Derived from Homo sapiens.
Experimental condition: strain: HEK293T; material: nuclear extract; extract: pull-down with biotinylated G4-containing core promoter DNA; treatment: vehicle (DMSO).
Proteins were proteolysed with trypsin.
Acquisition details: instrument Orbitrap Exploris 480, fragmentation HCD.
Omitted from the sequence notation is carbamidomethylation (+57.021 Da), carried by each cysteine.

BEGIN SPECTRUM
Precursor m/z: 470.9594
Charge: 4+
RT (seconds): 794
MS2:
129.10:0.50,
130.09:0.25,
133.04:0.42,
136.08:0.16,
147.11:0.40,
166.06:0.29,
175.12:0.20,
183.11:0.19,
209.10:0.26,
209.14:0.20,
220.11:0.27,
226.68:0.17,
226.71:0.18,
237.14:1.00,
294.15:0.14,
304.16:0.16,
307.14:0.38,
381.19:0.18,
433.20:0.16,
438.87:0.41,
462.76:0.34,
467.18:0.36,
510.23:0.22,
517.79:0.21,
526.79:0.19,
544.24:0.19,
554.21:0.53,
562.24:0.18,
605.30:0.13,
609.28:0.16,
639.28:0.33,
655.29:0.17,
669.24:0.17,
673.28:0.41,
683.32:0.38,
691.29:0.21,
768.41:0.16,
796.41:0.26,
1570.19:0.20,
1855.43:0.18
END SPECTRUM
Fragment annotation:
147.11	y1 +K
307.14	y2 +C
467.18	y3 +C
554.21	y4 +S
669.24	y5 +D
237.14	b2 +VH
462.76	b8²⁺
526.79	b9²⁺ +Q
129.10	y1-H2O
130.09	y1-NH3
517.79	b9-H2O²⁺
209.14	a2
133.04	immonium C(cam)
136.08	immonium Y
Best match: VHTGLRPYQCDSCCK
Probability correct: 99%
Other possibilities: none found
PTMs: only the fixed ones | Molecular formula: C76H121N25O25S3 | Calculated mass: 1879.8128 Da | Precursor mass error: -2.3 ppm | Cleavages seen: 8 of 14 | Source protein: Zinc finger and BTB domain-containing protein 7A (ZBTB7A, O95365) | Protein positions: 459-473 | Protein's organism: Homo sapiens | Order taken from the database: V1-H2, T3-Y8